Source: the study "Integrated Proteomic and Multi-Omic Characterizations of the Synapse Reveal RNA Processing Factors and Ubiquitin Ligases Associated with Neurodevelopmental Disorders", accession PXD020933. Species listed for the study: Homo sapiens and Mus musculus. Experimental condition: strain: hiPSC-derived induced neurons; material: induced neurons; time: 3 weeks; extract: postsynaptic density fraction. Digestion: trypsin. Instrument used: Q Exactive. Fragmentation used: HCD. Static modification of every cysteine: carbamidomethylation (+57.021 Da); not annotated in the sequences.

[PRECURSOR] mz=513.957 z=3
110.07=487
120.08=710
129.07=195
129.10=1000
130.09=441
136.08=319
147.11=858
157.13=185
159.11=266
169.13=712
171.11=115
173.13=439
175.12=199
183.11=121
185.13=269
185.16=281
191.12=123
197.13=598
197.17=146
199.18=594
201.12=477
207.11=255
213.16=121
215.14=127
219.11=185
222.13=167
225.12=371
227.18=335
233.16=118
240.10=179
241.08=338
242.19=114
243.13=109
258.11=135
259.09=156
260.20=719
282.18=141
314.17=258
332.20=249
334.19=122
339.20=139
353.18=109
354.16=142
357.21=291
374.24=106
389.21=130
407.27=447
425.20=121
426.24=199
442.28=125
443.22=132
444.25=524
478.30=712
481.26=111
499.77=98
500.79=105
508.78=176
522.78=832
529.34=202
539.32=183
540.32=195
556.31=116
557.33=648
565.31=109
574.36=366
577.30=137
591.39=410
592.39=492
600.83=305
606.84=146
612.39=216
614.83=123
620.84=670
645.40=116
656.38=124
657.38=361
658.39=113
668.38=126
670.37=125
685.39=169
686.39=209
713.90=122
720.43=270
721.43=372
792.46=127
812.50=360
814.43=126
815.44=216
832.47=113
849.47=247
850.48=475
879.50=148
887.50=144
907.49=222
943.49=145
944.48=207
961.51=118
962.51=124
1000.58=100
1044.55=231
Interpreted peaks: y1 = 147.11, y2 = 260.20, y3 = 374.24, y5 = 574.36, y6 = 645.40, y7 = 792.46, y8 = 907.49, y9 = 1044.55, y9++ = 522.78, y11++ = 620.84, y12++ = 670.37, b2 = 201.12, y1-H2O = 129.10, y1-NH3 = 130.09, y2-H2O = 242.19, y3-NH3 = 357.21, y5-NH3 = 557.33, b2-H2O = 183.11, b3-H2O = 282.18, b5-H2O = 478.30, a2 = 173.13, internal PVH = 334.19, Imm-H = 110.07, Imm-F = 120.08
Proposed peptide: ISVPVHS[+27.9949]FASLNIK - fairly high
Chemical formula: C71H114N18O20; Calculated mass: 1538.8457 Da; Precursor neutral mass: 1538.849 Da